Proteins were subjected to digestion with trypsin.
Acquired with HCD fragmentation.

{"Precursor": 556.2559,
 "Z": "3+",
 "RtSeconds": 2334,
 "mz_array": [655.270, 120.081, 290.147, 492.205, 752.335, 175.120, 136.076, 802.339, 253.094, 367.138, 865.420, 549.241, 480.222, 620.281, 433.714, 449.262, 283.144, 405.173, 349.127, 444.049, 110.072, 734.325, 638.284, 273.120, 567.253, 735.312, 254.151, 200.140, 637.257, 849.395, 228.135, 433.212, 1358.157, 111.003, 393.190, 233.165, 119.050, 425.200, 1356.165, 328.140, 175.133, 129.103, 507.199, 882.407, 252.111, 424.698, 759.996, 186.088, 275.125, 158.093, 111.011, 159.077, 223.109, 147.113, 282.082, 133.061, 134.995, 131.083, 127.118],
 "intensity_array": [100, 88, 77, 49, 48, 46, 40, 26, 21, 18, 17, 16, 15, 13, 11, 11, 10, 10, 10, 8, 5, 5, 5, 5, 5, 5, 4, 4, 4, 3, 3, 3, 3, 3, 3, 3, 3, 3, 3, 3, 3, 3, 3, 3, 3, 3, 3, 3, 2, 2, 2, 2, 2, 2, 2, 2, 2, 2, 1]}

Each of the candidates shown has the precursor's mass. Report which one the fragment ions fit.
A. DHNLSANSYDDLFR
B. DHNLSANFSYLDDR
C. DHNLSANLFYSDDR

Option: C; peptide: DHNLSANLFYSDDR.

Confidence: high
Identified fragments: 175.120 (y1); 290.147 (y2); 405.173 (y3); 492.205 (y4); 655.270 (y5); 328.140 (y5++); 802.339 (y6); 253.094 (b2); 367.138 (b3); 480.222 (b4); 567.253 (b5); 752.335 (b7); 865.420 (b8); 433.212 (b8++); 158.093 (y1-NH3); 273.120 (y2-NH3); 637.257 (y5-H2O); 349.127 (b3-H2O); 549.241 (b5-H2O); 275.125 (b5-H2O++); 620.281 (b6-H2O); 734.325 (b7-H2O); 735.312 (b7-NH3); 424.698 (b8-NH3++); 131.083 (internal-SA-CO); 159.077 (internal-SA); 186.088 (internal-AN); 200.140 (internal-NL-CO); 228.135 (internal-NL); 252.111 (internal-HN); 110.072 (H immonium); 120.081 (F immonium); 136.076 (Y immonium)